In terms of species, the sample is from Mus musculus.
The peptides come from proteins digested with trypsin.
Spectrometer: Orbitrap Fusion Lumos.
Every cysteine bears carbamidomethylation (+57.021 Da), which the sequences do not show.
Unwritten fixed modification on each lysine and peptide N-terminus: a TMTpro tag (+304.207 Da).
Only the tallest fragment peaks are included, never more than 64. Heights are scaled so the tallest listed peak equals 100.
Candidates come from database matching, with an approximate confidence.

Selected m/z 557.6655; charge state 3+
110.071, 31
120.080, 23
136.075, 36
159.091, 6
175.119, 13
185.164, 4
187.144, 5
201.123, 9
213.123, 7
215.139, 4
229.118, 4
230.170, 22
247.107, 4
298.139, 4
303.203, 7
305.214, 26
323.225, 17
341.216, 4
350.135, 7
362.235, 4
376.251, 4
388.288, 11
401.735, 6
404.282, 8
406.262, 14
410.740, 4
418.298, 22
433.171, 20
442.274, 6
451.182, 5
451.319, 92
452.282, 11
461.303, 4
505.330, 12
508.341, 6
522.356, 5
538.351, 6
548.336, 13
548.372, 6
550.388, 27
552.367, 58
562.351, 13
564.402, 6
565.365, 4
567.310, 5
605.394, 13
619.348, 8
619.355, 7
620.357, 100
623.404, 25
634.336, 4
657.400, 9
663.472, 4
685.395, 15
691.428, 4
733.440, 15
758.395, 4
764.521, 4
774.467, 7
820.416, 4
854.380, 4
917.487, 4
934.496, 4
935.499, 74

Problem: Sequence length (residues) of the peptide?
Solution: Residues: 10.

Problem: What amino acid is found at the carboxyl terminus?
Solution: The residue is lysine (K).

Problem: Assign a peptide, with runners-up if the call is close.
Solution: TVDISDLATK
ID confidence: secure
Alternative assignments: -

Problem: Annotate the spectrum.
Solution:
mz,ion
201.123,internal IS
229.118,internal DI
303.203,y3-H2O^2
305.214,intact tag
406.262,b1
451.319,y1
505.330,b2
552.367,y2
605.394,y3-H2O
620.357,b3
623.404,y3
733.440,b4
917.487,b6-H2O
935.499,b6